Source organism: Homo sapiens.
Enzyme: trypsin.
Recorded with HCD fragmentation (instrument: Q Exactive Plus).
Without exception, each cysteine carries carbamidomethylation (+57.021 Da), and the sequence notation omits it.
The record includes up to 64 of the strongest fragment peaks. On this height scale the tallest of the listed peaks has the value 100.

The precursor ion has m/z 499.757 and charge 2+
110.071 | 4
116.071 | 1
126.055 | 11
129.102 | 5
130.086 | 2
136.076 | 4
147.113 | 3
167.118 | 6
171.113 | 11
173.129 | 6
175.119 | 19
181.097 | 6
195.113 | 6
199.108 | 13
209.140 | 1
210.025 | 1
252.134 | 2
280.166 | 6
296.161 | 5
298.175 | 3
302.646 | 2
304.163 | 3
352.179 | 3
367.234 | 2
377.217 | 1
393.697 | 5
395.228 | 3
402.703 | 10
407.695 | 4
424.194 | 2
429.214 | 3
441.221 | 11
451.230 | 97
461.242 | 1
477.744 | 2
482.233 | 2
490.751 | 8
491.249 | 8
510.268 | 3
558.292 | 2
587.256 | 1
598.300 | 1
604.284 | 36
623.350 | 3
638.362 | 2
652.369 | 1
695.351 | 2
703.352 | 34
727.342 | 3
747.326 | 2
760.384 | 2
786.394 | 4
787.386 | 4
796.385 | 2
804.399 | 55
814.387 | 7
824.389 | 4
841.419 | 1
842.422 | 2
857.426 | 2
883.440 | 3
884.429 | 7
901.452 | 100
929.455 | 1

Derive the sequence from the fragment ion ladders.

With m/z 499.757 and charge 2+, the precursor has a neutral mass of 997.499 Da.

y ladder (C-terminus first), start = water + proton (19.018):
y1 175.119: +156.101 = R
y2 304.163: +129.044 = E
y3 441.221: +137.058 = H
y4 604.284: +163.063 = Y
y5 703.352: +99.068 = V
y6 804.399: +101.047 = T
y7 901.452: +97.053 = P
Between the last y ion and the whole peptide (MH+): 97.05 = P

b-ion series, N-terminus onward, starting at 1.007 (a proton):
b2 195.113: +194.106 = perhaps P + P
b3 296.161: +101.048 = T
b4 395.228: +99.067 = V
b5 558.292: +163.064 = Y
b6 695.351: +137.059 = H
b7 824.389: +129.038 = E
Gap between the last b ion and the whole peptide (MH+, less water): 156.11 = R

The match is PPTVYHER (calculated mass 997.498 Da).

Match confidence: almost certain, 99%
Identified fragments: y1 at 175.12, y2 at 304.16, y3 at 441.22, y4 at 604.28, y4²⁺ at 302.65, y5 at 703.35, y5²⁺ at 352.18, y6 at 804.40, y6²⁺ at 402.70, y7 at 901.45, y7²⁺ at 451.23, b2 at 195.11, b3 at 296.16, b4 at 395.23, b5 at 558.29, b6 at 695.35, b7 at 824.39, y3-NH3 at 424.19, y4-NH3 at 587.26, y6-H2O at 786.39, y6-H2O²⁺ at 393.70, y7-H2O at 883.44, y7-NH3 at 884.43, b4-H2O at 377.22, a2 at 167.12, a4 at 367.23, precursor-H2O²⁺ at 490.75, int PT-CO at 171.11, int PT-H2O at 181.10, int PT at 199.11, int PTV-H2O at 280.17, int PTV at 298.18, int PTVY at 461.24, int PTVYH at 598.30, int PTVYHE at 727.34, immonium H at 110.07, immonium Y at 136.08, precursor-H2O²⁺+i at 491.25